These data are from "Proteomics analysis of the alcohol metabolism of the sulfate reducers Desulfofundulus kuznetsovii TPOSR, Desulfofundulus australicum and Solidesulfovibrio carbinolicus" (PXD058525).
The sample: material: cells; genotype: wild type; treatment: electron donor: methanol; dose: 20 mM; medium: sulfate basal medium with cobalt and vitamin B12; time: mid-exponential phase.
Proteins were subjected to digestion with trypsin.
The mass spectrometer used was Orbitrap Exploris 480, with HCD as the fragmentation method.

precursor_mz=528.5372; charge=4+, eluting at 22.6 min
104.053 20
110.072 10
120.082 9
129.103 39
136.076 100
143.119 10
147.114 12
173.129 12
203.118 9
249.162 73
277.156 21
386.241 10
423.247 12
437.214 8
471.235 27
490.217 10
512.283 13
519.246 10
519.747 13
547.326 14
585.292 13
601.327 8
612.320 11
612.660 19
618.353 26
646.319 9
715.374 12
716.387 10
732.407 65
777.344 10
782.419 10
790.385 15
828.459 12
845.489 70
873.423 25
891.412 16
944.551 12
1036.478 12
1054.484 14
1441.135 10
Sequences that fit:
1. LYSGKIESGMTVLNANTGKK | high
Formula: C91H155N25O30S | Monoisotopic mass: 2110.1092 Da | Explained intensity: 66% | Protein match: Elongation factor G (fusA, A0A4P6HNU5) | Neutral mass: 2110.120 Da | Residues the ladder does not order: L1-Y2, S3-T11, N16-K19
Annotation:
y1 147.114
y5 547.326
y6 618.353
y7 732.407
y8 845.489
y8²⁺ 423.247
y9 944.551
y18³⁺ 612.320
b2 277.156
y1-H2O 129.103
y6-NH3 601.327
y7-NH3 715.374
y8-NH3 828.459
a2 249.162
internal-SGKI 386.241
immonium M 104.053
immonium Y 136.076
y18³⁺ isotope 612.660